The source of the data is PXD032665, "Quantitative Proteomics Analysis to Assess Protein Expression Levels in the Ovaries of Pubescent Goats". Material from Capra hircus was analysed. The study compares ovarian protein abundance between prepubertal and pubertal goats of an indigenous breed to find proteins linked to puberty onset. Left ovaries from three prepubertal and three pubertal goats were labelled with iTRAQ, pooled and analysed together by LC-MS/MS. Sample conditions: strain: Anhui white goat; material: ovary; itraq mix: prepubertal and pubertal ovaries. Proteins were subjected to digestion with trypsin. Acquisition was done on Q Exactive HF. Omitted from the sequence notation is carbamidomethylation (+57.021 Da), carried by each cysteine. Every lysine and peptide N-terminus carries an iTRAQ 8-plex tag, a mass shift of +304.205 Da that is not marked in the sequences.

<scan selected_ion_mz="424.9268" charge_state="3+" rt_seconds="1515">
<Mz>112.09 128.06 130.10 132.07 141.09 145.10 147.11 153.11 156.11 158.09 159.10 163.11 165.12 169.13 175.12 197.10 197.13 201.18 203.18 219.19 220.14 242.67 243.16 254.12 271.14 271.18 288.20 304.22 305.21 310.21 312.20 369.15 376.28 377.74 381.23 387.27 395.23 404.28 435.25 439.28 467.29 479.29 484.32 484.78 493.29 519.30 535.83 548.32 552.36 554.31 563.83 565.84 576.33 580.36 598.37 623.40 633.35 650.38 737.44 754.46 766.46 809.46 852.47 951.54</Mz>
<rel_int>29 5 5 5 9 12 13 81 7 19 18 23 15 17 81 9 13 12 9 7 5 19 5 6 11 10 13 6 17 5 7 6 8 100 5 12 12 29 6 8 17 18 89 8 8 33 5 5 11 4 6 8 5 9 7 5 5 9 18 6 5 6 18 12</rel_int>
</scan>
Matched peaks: y1 175.12 | y2 288.20 | y3 387.27 | y4 484.32 | y4^2 242.67 | y7 754.46 | y7^2 377.74 | y8^2 435.25 | b1 404.28 | b2 519.30 | b3 576.33 | b4 633.35 | b5^2 395.23 | b7^2 493.29 | y1-NH3 158.09 | y2-NH3 271.18 | y5-NH3 623.40 | y5-NH3^2 312.20 | y7-NH3 737.44 | y8-NH3 852.47 | b7-NH3^2 484.78 | a1 376.28 | internal PV-CO 169.13 | internal PV 197.13 | internal PVL 310.21 | immonium R-NH3 112.09
Possible identities: {"VN[Deamidated]GGRPVLR": "99%"}
Mods: deamidation on N2 | Calculated mass: 1271.7617 Da | Precursor error: -2.4 ppm | Intensity explained: 58% | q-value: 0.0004 | Stretches of unproven order: none